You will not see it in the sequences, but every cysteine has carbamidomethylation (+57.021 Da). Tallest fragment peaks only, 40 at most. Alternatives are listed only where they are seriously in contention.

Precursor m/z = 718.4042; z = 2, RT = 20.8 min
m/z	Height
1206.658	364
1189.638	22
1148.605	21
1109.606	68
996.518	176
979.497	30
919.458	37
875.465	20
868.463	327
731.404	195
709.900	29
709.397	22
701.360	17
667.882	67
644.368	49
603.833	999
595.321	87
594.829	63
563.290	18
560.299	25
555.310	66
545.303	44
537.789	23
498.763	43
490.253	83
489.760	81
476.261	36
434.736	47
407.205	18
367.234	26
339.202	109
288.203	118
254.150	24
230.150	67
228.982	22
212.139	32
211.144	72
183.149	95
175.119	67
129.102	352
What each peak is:
  175.12 y1
  288.20 y2
  545.30 y4
  644.37 y5
  731.40 y6
  868.46 y7
  434.74 y7^2
  996.52 y8
  498.76 y8^2
  1109.61 y9
  555.31 y9^2
  1206.66 y10
  603.83 y10^2
  667.88 y11^2
  230.15 b2
  1148.61 b10
  979.50 y8-17
  489.76 y8-18^2
  490.25 y8-17^2
  1189.64 y10-17
  594.83 y10-18^2
  595.32 y10-17^2
  212.14 b2-18
  709.40 prec-18^2
  183.15 int. PL-28
  211.14 int. PL
  339.20 int. PLQ
  476.26 int. PLQH
  563.29 int. PLQHS
  709.90 prec-18^2 isotope
Matches:
1. TKPLQHSVQELR | 0.99
Monoisotopic mass: 1434.7943 Da; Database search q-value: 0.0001; Order not fixed by the main ion series: Q9-E10

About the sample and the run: Sample details: organism: Metallosphaera javensis; material: whole cells; treatment: none (host monoculture). The proteins had been digested by trypsin. Mass spectrometer Orbitrap Exploris 480, fragmentation HCD.